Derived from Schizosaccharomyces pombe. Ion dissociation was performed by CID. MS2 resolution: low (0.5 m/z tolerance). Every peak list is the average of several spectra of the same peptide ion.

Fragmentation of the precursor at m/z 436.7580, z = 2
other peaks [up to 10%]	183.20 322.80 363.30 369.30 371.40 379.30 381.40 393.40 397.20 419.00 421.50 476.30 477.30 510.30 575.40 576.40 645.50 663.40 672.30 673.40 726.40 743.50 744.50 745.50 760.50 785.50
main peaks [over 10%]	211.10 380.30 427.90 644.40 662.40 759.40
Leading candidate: LPSVLSEK
Confidence: 99%
Lower-ranked matches: none in contention
Chemical formula: C39H69N9O13; Calculated mass: 871.5015 Da; Backbone bonds with an ion: 6 of 7; Source protein: Carbamoyl phosphate synthase arginine-specific large chain, mitochondrial (arg4, O94313); Organism: Schizosaccharomyces pombe; Order not fixed by the main ion series: S6-E7
Peak assignments: 183.20 [a2]; 211.10 [b2]; 363.30 [y3]; 371.40 [y7-H2O²⁺]; 379.30 [b4-H2O]; 380.30 [y7²⁺]; 427.90 [precursor-H2O²⁺]; 476.30 [y4]; 477.30 [y4+i]; 575.40 [y5]; 576.40 [y5+i]; 644.40 [y6-H2O]; 645.50 [y6-H2O+i]; 662.40 [y6]; 663.40 [y6+i]; 726.40 [b7]; 759.40 [y7]; 760.50 [y7+i]